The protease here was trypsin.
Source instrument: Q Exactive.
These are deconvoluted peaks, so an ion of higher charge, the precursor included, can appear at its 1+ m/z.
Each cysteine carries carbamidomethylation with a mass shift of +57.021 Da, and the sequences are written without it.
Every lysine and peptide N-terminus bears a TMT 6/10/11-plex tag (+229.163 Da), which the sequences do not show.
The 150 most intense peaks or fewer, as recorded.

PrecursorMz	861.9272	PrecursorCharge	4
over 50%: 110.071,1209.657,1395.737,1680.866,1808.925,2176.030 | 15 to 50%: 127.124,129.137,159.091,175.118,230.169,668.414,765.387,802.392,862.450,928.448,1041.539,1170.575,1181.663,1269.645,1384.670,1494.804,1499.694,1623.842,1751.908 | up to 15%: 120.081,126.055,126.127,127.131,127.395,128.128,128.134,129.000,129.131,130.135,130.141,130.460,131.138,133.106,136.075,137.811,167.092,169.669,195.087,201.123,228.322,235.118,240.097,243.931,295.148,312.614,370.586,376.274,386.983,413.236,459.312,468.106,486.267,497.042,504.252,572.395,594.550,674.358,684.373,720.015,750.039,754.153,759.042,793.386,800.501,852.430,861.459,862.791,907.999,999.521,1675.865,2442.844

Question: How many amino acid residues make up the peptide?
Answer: Peptide length = 27 residues.

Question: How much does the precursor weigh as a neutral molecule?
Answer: The calculation (m/z − 1.00728) × 4 returns 3443.680 Da.

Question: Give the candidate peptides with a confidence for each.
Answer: CQRPVEPLWVEGAGHN(deam)DVELYGQYLER (good, 90%); or CQRPVEPLWVEGAGHNDVELYGQYLER at M+1 (speculative, 5%)

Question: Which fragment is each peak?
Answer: y1 = 175.12, y6 = 765.39, y7 = 928.45, y8 = 1041.54, y9 = 1170.58, y10 = 1269.65, y11 = 1384.67, y12 = 1499.69, b3 = 674.36, b6 = 999.52, b8 = 1209.66, b9 = 1395.74, b10 = 1494.80, b11 = 1623.84, b12 = 1680.87, b13 = 1751.91, b14 = 1808.93, b17 = 2176.03, b18^3 = 759.04, a8 = 1181.66, int GH-CO = 167.09, int GH = 195.09, imm(H) = 110.07, imm(Y) = 136.08, imm(W) = 159.09, cleaved tag = 230.17, reporter ion = 126.13, reporter ion = 127.12, reporter ion = 127.13, reporter ion = 128.13, reporter ion = 128.13, reporter ion = 129.13, reporter ion = 129.14, reporter ion = 130.14, reporter ion = 130.14, reporter ion = 131.14

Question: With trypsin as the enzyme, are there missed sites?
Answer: The peptide contains none.

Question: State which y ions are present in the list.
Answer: y1, y6, y7, y8, y9, y10, y11 and y12.

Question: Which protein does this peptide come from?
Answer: Alpha/beta hydrolase domain-containing protein 17B (ABHD17B, Q5VST6), residues 250 to 276.